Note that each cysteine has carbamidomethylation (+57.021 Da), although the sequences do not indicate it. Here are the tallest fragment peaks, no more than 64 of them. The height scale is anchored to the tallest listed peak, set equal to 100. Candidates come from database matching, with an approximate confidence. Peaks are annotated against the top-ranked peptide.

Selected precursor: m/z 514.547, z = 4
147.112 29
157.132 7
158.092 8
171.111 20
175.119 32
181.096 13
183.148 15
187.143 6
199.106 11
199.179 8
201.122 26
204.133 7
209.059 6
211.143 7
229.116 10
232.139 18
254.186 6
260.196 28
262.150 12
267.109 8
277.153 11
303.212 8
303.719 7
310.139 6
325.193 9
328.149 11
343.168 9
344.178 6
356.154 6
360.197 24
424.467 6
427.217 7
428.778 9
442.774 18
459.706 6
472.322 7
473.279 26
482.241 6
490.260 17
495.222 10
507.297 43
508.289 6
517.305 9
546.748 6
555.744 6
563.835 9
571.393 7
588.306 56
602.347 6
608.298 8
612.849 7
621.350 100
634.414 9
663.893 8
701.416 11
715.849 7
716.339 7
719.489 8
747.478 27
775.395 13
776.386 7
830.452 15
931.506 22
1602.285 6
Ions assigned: y1 (175.119), y2 (232.139), y3 (360.197), y4 (473.279), y5 (588.306), b3 (325.193), b7 (747.478), b8++ (442.774), b9++ (507.297), b10++ (563.835), b11++ (621.350), y1-NH3 (158.092), y3-NH3 (343.168), a7 (719.489), internal PI-CO (183.148), internal LD-CO (201.122), internal PI (211.143), internal LD (229.116), internal HE (267.109)
Possible sequences:
  APRPIVIHELDILDLQGR (near certain, 99%)
PTMs: none | Elemental formula: C92H155N27O26 | Theoretical neutral mass: 2054.1637 Da | Bond coverage: 11 of 17 | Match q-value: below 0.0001 | Measured neutral mass: 2054.159 Da

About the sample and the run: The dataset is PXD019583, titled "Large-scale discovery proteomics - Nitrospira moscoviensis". Sampled organism(s): Nitrospira moscoviensis. Conditions of this sample: run type: fraction series; strain: M-1; genome: NZ_CP011801.1; material: cells; medium: NOB mineral salts medium with nitrite; setting: membrane bioreactor, steady state; extract: soluble protein fraction, high pH reversed-phase fractionated; fraction: high pH fraction 6. Digestion: trypsin. The instrument was Q Exactive.